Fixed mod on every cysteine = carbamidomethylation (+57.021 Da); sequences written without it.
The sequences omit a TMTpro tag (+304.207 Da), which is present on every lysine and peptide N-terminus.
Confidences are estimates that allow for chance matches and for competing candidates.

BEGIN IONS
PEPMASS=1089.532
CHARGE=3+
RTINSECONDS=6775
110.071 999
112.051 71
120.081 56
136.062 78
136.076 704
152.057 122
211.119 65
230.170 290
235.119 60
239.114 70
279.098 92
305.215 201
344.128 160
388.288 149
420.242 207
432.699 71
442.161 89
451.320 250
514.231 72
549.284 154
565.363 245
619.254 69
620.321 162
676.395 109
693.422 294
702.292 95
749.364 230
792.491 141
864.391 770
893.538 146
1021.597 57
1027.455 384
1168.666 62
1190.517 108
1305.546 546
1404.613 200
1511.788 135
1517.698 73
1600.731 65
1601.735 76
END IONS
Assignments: imm(H) at 110.071, b5+ at 864.391, imm(Y) at 136.076, b8+ at 1305.546, b6+ at 1027.455, y3+ at 693.422, y1+ at 451.320, y2+ at 565.363, b4+ at 749.364, b1+ at 420.242, cleaved tag at 305.215, b9+ at 1404.613, b3+ at 620.321, internal PMD at 344.128, b2+ at 549.284, y5+ at 893.538, y4+ at 792.491, y10+ at 1511.788, y3-NH3+ at 676.395, b7+ at 1190.517, internal DY at 279.098, internal DYY at 442.161, b11-H2O+ 13C at 1601.735, b10+ at 1517.698, internal TH at 239.114, internal PMDFQ at 619.254, b11-H2O+ at 1600.731, internal TH-CO at 211.119, y7+ at 1168.666, internal HP at 235.119, y6+ at 1021.597, imm(F) at 120.081
Sequence: DEAEDYYDVITHPMDFQTVQNK
Conf.: 99%
Alternative assignments: none close
Formula: C132[13C]14H218N30[15N]4O48S
Intensity explained: 88%
Bond coverage: 18 of 21
Source protein: Tyrosine-protein kinase BAZ1B (BAZ1B, Q9UIG0)
Position in protein: 1371-1392
Precursor neutral mass: 3265.574 Da
Order taken from the database: T11-H12, P13-D15

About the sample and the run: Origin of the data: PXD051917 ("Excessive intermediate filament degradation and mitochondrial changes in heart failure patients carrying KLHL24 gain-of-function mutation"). Species of origin: Homo sapiens. Enzyme used for proteolysis: trypsin. Instrument: Orbitrap Exploris 480 (fragmentation by HCD).